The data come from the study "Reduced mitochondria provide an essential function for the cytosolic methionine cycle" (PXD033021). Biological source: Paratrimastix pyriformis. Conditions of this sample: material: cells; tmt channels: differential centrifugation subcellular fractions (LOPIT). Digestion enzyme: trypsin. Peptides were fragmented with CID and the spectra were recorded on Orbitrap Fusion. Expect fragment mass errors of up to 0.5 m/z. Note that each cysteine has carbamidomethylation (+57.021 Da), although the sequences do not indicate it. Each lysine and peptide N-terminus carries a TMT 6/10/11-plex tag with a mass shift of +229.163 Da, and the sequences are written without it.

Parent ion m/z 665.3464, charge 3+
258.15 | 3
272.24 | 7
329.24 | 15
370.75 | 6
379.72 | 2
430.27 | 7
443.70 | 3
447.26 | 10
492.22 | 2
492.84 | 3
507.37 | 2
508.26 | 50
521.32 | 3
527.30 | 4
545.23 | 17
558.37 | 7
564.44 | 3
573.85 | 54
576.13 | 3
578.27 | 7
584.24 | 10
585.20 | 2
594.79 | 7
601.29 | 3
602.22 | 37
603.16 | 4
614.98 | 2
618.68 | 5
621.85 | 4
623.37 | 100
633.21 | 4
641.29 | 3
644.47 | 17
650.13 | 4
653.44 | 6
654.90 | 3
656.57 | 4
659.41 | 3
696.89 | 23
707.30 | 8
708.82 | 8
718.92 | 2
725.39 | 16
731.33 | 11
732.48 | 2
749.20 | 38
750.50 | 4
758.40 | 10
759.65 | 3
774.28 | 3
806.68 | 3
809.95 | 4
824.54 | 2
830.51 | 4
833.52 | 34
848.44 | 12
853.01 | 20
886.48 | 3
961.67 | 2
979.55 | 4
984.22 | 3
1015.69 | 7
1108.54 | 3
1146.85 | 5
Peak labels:
272.24 y2 +PR
329.24 y3 +G
430.27 y4 +T
545.23 y5 +N[+0.9840]
602.22 y6 +G
749.20 y7 +F
848.44 y8 +V
979.55 y9 +M
1108.54 y10 +E
718.92 y13++ +TVQ
558.37 b4
758.40 b6 +TV
886.48 b7 +Q
1015.69 b8 +E
508.26 b8++
573.85 b9++ +M
623.37 b10++ +V
696.89 b11++ +F
725.39 b12++ +G
833.52 b14++ +N[+0.9840]T
527.30 y5-H2O
584.24 y6-H2O
731.33 y7-H2O
853.01 b15-H2O++
585.20 y6-H2O isotope
603.16 y6 isotope
732.48 y7-H2O isotope
Match: GTAVTVQEMVFGN[+0.9840]TGPR (high, 98%)
Molecular formula: C83[13C]4H141N22[15N]O28S | Calculated monoisotopic mass: 1993.0142 Da | Backbone bonds with an ion: 11 of 16 | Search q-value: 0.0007 | Observed mass: 1993.017 Da | Residues the ladder does not order: G1-V4, T5-V6, P16-R17